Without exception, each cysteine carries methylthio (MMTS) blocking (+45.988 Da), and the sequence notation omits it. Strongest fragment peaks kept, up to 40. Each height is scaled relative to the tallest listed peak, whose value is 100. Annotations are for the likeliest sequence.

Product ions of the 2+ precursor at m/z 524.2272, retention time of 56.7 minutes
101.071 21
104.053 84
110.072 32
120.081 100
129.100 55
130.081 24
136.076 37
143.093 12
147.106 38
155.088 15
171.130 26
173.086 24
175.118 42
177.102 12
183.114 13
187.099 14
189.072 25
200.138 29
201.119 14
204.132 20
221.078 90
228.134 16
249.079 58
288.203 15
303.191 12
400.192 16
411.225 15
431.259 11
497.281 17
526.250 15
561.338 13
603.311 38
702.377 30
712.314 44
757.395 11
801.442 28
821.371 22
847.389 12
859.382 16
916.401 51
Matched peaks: 411.225 -> y3, 526.250 -> y4, 712.314 -> y6, 859.382 -> y7, 916.401 -> y8, 189.072 -> b2, 104.053 -> imm(M), 120.081 -> imm(F), 136.076 -> imm(Y)
Candidate: MGFGEDYTK
How sure: near certain
PTMs: none; Chemical formula: C46H66N10O16S; Monoisotopic mass: 1046.4379 Da; Precursor error: +1.9 ppm; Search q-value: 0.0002; Precursor neutral mass: 1046.440 Da

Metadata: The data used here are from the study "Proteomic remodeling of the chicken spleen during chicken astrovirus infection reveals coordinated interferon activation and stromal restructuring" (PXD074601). The sample comes from Gallus gallus. The digesting enzyme was trypsin. Data were collected on Q Exactive.